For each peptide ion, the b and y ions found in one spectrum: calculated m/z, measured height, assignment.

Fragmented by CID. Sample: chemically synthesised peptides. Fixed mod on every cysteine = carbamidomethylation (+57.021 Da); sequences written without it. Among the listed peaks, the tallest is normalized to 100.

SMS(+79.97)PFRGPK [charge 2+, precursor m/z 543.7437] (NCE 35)
219.080	9	b2+
229.148	5	y4++
244.166	6	y2+
301.187	18	y3+
302.682	5	y5++
351.208	24	y6++
386.078	99	b3+
393.654	1	b6++
422.165	20	b7++
434.707	100	y7++
457.288	20	y4+
470.691	7	b8++
483.131	2	b4+
500.228	10	y8++
604.357	2	y5+
630.199	5	b5+
701.409	50	y6+
786.300	20	b6+
843.322	6	b7+
868.408	6	y7+
940.375	6	b8+

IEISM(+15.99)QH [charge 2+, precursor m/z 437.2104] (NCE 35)
243.134	62	b2+
316.147	6	y5++
356.218	10	b3+
380.668	7	y6++
431.171	4	y3+
518.203	28	y4+
631.287	100	y5+
718.344	1	b6+
760.329	7	y6+

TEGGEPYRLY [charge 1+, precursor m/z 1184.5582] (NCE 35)
451.266	1	y3+
711.382	59	y5+
734.299	1	b7+
840.425	2	y6+
890.400	25	b8+
897.446	3	y7+
954.468	100	y8+
1003.484	13	b9+
1083.510	3	y9+